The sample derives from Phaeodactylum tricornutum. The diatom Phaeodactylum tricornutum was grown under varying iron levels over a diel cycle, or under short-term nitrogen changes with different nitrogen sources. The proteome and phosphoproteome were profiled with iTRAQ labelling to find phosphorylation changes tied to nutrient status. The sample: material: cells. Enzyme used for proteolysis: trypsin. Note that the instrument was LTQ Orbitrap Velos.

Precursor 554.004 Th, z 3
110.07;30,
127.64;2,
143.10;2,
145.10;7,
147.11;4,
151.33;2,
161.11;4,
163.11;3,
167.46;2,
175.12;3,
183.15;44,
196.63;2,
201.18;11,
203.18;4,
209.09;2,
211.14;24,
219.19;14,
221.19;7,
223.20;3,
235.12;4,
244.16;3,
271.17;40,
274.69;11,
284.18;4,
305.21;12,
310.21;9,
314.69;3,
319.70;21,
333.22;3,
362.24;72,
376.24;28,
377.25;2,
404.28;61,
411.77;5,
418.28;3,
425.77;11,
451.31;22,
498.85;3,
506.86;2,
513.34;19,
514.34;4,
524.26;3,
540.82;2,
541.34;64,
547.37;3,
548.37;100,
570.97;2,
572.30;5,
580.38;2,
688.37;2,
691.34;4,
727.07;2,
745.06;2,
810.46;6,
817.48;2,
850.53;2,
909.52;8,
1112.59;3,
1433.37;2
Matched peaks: Imm-H at 110.07, internal PI-CO at 183.15, internal PI at 211.14, b2++ at 271.17, y2++ at 274.69, whole tag at 305.21, internal PIV at 310.21, b3++ at 319.70, b4++ at 376.24, b1 at 404.28, b5++ at 425.77, y1 at 451.31, a2 at 513.34, b2 at 541.34, y2 at 548.37, internal PIVFD at 572.30, y4 at 810.46, b5 at 850.53, y5 at 909.52
Best candidate: (itraq8)-VHPIVFDPK(itraq8) - 99%
Modified residues: an iTRAQ 8-plex tag on the N-terminus and an iTRAQ 8-plex tag on K9
Calculated mass: 1658.9969 Da
Matched intensity: 71%
Cleavages seen: 7 of 8
Species: Phaeodactylum tricornutum
Residues whose order the peaks leave open: F6-D7